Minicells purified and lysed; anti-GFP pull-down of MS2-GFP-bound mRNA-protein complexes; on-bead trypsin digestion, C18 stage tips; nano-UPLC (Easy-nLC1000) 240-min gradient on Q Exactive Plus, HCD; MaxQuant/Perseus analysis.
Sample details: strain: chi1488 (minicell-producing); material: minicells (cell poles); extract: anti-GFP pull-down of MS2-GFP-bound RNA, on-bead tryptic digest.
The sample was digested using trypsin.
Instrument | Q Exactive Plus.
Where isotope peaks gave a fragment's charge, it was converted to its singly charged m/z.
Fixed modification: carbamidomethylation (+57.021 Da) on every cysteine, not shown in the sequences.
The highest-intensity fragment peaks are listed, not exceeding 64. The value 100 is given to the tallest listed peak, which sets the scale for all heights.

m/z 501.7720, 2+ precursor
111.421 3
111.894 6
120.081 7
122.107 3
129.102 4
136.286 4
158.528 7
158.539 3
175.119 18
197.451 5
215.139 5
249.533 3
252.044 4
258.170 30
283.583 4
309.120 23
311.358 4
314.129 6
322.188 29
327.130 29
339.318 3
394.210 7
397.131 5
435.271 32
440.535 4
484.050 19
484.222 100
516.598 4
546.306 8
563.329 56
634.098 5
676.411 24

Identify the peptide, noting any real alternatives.
1. (pyro)-QGGTLQLFR (99%)

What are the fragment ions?
120.081  Imm-F
175.119  y1
215.139  TL internal
309.120  b4-H2O
322.188  y2
327.130  b4
435.271  y3
546.306  y4-NH3
563.329  y4
676.411  y5

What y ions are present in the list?
y1, y2, y3, y4 and y5.

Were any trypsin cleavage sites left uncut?
None were missed.